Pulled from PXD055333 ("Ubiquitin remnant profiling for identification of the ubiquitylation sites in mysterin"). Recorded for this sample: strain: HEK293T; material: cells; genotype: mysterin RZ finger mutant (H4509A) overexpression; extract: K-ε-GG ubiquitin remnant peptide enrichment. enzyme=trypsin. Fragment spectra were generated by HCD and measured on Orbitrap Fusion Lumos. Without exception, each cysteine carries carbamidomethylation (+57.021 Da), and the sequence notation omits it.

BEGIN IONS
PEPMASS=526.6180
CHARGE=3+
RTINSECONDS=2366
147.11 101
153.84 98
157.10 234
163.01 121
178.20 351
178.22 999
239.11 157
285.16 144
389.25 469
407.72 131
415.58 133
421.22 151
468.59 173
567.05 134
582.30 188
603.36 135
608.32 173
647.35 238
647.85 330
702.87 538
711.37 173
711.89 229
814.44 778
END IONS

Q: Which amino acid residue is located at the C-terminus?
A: Lysine, i.e. K.

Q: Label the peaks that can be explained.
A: 147.11 [y1+]; 389.25 [y2+]; 603.36 [y4+]; 814.44 [y6+]; 407.72 [y6++]; 647.35 [y10++]; 711.37 [y11++]; 157.10 [b2+]; 285.16 [b3+]; 582.30 [y9-NH3++]; 702.87 [y11-NH3++]; 239.11 [internal TH]; 647.85 [y10++ isotope]

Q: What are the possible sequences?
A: {"GVQLQTHPNVDK(gg)K": "98%"}

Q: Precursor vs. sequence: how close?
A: The calculated m/z equals 526.6180; accordingly, the error equals 0.0 ppm.

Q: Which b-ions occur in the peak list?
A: b2 and b3.

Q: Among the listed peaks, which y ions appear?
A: y1, y2, y4, y6, y10 and y11.

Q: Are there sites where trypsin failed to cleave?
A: There are none.